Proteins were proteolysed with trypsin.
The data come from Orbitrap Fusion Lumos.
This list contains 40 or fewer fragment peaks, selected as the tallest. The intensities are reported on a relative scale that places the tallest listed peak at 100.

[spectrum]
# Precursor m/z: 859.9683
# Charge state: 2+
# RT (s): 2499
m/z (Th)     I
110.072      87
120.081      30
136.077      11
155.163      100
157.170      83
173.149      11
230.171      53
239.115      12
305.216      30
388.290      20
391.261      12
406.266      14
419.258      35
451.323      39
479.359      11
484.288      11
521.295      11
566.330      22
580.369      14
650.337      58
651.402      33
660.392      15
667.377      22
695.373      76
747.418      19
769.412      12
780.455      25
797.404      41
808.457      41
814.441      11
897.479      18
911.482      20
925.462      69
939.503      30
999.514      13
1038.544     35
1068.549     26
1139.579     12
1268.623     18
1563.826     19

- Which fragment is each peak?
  {"120.081": "imm F", "305.216": "cleaved tag", "391.261": "a1", "419.258": "b1", "451.323": "y1", "566.330": "b2", "580.369": "y2", "651.402": "y3", "667.377": "a3", "695.373": "b3", "780.455": "y4", "808.457": "b4", "911.482": "y5", "939.503": "b5", "1068.549": "b6", "1139.579": "b7", "1268.623": "b8"}

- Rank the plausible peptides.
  {"(tmtpro)-NFELMEAEK(tmtpro)": "99%"}